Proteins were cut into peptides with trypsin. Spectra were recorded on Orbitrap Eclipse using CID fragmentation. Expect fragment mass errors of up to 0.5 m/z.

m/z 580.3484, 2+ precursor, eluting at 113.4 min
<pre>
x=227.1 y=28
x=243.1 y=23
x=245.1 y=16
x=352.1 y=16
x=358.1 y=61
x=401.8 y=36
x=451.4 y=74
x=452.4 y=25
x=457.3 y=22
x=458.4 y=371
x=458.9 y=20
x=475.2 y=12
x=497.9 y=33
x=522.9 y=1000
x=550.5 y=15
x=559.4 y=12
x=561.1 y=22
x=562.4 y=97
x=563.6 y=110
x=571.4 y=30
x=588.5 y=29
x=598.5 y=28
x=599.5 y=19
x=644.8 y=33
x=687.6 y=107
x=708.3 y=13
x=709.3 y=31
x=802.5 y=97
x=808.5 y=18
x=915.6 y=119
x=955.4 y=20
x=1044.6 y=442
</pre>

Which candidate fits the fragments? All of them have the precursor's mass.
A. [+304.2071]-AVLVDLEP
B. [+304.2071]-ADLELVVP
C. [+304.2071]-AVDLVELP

A, [+304.2071]-AVLVDLEP. Ion types: b and y; matched: 8 for A, 1 for B and 5 for C.

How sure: 99%
Peak labels:
* 245.1 = y2
* 358.1 = y3
* 588.5 = b3
* 687.6 = b4
* 802.5 = b5
* 915.6 = b6
* 1044.6 = b7
* 227.1 = y2-H2O
* 457.3 = b2-H2O